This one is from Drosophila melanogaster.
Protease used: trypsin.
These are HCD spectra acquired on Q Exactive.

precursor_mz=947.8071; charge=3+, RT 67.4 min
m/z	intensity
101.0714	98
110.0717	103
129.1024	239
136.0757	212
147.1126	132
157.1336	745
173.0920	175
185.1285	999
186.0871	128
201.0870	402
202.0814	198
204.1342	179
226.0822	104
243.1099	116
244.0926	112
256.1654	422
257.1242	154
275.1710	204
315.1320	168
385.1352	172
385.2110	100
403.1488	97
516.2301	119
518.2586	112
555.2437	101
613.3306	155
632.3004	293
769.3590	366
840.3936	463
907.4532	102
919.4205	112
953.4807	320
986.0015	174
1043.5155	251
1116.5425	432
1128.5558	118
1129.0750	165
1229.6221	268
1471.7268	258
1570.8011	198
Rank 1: ALAENSGIN(deam)GTEIVNQLYLAHNNEAGK (prob. 98%)
Modified residues: deamidation on N9; Formula: C121H193N35O44; Error: +1.9 ppm; Intensity explained: 87%; Bonds covered: 18 of 26; Species: Drosophila melanogaster; Order not fixed by the main ion series: A1-L2, N5-S6, G7-I8, G10-I13, N15-Q16, N23-E24
Peaks accounted for:
  147.1126 y1
  204.1342 y2
  275.1710 y3
  518.2586 y5
  632.3004 y6
  769.3590 y7
  840.3936 y8
  953.4807 y9
  1116.5425 y10
  1229.6221 y11
  1471.7268 y13
  1570.8011 y14
  986.0015 y18²⁺
  1043.5155 y19²⁺
  1128.5558 y21²⁺
  185.1285 b2
  256.1654 b3
  385.2110 b4
  129.1024 y1-H2O
  157.1336 a2
  173.0920 internal AE-CO
  201.0870 internal AE
  202.0814 internal NS
  226.0822 internal EN-H2O
  243.1099 internal NQ
  244.0926 internal EN
  315.1320 internal AEN
  403.1488 internal N(deam)GTE
  101.0714 Imm-Q
  110.0717 Imm-H
  136.0757 Imm-Y